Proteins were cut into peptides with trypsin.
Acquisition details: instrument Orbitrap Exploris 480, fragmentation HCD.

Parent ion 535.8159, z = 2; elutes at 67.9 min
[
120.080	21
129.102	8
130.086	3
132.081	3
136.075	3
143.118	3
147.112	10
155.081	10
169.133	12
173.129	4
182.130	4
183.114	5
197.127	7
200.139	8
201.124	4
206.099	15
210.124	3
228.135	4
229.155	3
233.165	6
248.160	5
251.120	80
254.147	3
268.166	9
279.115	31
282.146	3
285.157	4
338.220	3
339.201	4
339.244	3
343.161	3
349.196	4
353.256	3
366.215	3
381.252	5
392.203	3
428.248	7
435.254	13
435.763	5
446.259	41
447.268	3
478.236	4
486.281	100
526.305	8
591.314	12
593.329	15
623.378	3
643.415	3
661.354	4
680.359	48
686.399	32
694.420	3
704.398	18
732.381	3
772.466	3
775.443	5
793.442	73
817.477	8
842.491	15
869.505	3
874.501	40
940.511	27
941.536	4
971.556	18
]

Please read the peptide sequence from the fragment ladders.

The precursor m/z of 535.8159 at charge 2+ translates to a neutral mass of 1069.617 Da.

Take water plus a proton (19.018) as the start and read the y series from the C-terminus:
y1 147.112: +128.094 = K
y? 478.236: +331.124 = a stretch of undetermined residues
y? 591.314: +113.078 = L/I
y? 704.398: +113.084 = L/I
y? 817.477: +113.079 = L/I
y? 874.501: +57.024 = G
y? 971.556: +97.055 = P
Spacing between the final y ion and MH+: 99.07 = V

We read the b series from the N-terminus, starting from a proton (1.007):
b2 197.127: +196.120 = a mass that would fit P + V
b3 254.147: +57.020 = G

What the steps support is VPGLLL[331.124 Da]K; they leave the rest open. I and L are not distinguished.

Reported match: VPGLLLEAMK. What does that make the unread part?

EAM weighs 331.120, for the gap of 331.124.
Whole peptide: calculated 1069.621 Da, measured 1069.617.

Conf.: high
Fragment matches: 129.102 y1-H2O+, 130.086 y1-NH3+, 147.112 y1+, 169.133 a2+, 197.127 b2+, 254.147 b3+, 268.166 PGL internal, 478.236 y4+, 486.281 y9++, 591.314 y5+, 704.398 y6+, 817.477 y7+, 874.501 y8+, 971.556 y9+
Probably co-isolated: MFLSFPTTK, 2+, precursor 536.28. Ions: 248.160 y2+, 279.115 b2+, 446.259 y4+, 593.329 y5+, 680.359 y6+, 793.442 y7+, 940.511 y8+